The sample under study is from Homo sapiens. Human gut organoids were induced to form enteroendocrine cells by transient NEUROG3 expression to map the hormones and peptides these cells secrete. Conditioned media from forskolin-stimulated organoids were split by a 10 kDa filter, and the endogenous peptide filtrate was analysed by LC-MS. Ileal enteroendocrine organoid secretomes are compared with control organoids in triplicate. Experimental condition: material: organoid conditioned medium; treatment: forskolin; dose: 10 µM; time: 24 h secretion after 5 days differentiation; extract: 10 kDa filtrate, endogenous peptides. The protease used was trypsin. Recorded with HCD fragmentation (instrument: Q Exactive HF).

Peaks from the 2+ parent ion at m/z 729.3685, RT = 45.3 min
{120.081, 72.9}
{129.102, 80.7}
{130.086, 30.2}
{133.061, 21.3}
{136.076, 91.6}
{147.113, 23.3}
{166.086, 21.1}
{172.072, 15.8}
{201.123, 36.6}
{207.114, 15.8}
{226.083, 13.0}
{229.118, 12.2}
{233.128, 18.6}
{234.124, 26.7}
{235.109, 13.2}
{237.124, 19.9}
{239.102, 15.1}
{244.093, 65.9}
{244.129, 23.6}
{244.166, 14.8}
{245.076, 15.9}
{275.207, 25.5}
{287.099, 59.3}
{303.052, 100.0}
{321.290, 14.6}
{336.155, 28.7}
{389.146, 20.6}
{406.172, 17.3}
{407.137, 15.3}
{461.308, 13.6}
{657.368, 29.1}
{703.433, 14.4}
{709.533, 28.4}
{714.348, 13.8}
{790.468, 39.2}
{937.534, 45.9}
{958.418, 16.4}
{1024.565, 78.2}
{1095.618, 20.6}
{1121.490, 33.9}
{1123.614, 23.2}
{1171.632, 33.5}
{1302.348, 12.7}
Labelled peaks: 129.10 is y1-H2O | 1024.57 is y9 | 120.08 is immonium F | 287.10 is b3 | 937.53 is y8 | 790.47 is y7 | 1171.63 is y10 | 130.09 is y1-NH3 | 275.21 is y2 | 147.11 is y1 | 406.17 is int(GNFS) | 703.43 is y6 | 461.31 is y4
Best match: DGNFSFSLESVKK [99%]
Mods: none
Calculated monoisotopic mass: 1456.7198 Da
Matched intensity: 40%
Cleavages seen: 8 of 12
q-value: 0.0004
Protein match: Guanylin (GUCA2A, Q02747)
Observed mass: 1456.722 Da
Cleavage: one end was not made by the enzyme